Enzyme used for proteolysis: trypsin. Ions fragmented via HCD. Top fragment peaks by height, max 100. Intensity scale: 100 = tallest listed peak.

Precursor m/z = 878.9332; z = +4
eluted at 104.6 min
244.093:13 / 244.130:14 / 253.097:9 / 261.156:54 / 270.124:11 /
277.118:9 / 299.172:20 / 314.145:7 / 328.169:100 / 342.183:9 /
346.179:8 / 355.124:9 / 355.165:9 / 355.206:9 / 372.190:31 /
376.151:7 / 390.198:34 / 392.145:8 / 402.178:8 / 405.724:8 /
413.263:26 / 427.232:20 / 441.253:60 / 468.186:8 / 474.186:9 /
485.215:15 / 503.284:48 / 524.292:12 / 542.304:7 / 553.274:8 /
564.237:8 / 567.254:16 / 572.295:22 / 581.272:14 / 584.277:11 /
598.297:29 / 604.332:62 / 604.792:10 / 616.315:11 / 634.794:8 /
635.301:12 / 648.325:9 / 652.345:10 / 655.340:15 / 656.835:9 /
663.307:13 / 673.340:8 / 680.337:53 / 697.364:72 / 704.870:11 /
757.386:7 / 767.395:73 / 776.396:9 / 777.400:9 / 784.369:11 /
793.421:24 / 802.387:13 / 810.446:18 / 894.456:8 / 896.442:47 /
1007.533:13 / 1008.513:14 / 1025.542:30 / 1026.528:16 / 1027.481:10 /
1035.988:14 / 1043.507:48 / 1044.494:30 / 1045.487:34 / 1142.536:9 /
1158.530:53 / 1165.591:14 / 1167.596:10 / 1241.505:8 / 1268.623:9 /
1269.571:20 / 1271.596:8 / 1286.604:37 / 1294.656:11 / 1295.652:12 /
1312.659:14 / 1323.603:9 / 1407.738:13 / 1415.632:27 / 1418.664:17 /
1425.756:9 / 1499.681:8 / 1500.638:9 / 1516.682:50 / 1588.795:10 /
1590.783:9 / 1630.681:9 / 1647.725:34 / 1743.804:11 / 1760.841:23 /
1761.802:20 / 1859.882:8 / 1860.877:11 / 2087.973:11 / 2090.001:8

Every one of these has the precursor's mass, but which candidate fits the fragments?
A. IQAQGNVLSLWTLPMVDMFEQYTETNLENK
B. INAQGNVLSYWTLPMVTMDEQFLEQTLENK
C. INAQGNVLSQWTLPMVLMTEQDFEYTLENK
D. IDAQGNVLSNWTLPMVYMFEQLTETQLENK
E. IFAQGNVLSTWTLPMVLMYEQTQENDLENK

Option C. Matching the b and y ions to the spectrum gives 4 for A, 9 for B, 23 for C, 3 for D and 3 for E.

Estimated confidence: 99%
Ions assigned: 244.093 internal-QD, 244.130 y(2)-NH3, 261.156 y(2), 277.118 internal-FE, 299.172 b(3), 314.145 internal-NAQ, 328.169 internal-PMV, 342.183 internal-LPM, 346.179 internal-LMT, 372.190 y(3)-H2O, 390.198 y(3), 392.145 internal-DFE, 402.178 internal-SQW, 427.232 b(4), 441.253 internal-LPMV, 474.186 internal-TEQD, 503.284 y(4), 572.295 internal-PMVLM, 581.272 b(6)-NH3, 598.297 b(6), 604.332 y(5), 634.794 y(10)-H2O++, 635.301 y(10)-H2O++ 13C, 673.340 internal-PMVLMT, 680.337 b(7)-NH3, 697.364 b(7), 767.395 y(6), 793.421 b(8)-NH3, 810.446 b(8), 896.442 y(7), 1007.533 b(10)-H2O, 1008.513 b(10)-NH3, 1025.542 b(10), 1035.988 y(17)-NH3++, 1043.507 y(8), 1044.494 y(17)++, 1158.530 y(9), 1269.571 y(10)-NH3, 1286.604 y(10), 1294.656 b(12)-H2O, 1295.652 b(12)-NH3, 1312.659 b(12), 1407.738 b(13)-H2O, 1415.632 y(11), 1425.756 b(13), 1516.682 y(12), 1630.681 y(13)-NH3, 1647.725 y(13), 1859.882 y(15), 1860.877 y(15) 13C, 2087.973 y(17)